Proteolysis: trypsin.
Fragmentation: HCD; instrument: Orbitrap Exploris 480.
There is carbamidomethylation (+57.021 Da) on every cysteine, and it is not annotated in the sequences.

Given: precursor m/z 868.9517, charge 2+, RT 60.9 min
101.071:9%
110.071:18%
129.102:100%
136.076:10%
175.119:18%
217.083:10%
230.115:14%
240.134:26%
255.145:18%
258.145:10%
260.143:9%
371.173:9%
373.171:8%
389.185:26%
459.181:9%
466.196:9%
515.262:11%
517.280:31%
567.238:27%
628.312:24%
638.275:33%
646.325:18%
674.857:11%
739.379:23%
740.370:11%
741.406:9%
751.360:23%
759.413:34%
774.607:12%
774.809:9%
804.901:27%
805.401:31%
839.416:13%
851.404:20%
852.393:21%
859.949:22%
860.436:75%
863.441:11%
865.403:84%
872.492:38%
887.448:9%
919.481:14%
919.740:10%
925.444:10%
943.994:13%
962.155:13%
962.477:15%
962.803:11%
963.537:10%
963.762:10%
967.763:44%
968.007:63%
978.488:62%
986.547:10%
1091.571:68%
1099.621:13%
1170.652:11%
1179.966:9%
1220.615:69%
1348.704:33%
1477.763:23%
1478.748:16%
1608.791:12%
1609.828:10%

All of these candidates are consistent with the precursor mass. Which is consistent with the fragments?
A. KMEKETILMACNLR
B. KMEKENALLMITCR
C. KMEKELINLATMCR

The answer is KMEKELINLATMCR, option C. For the b and y ions, the match counts are 13 for A, 13 for B and 23 for C.

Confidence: 0.99
Assigned peaks:
175.119 y1
240.134 internal EK-H2O
258.145 internal EK
260.143 b2
371.173 b3-H2O
389.185 b3
466.196 y3
517.280 b4
567.238 y4
628.312 b5-H2O
638.275 y5
646.325 b5
674.857 y11 2+
739.379 y12 2+
751.360 y6
759.413 b6
804.901 y13 2+
805.401 y13 2+ iso1
859.949 parent-H2O 2+
860.436 parent-NH3 2+
865.403 y7
872.492 b7
978.488 y8
1091.571 y9
1099.621 b9
1170.652 b10
1220.615 y10
1348.704 y11
1477.763 y12
1608.791 y13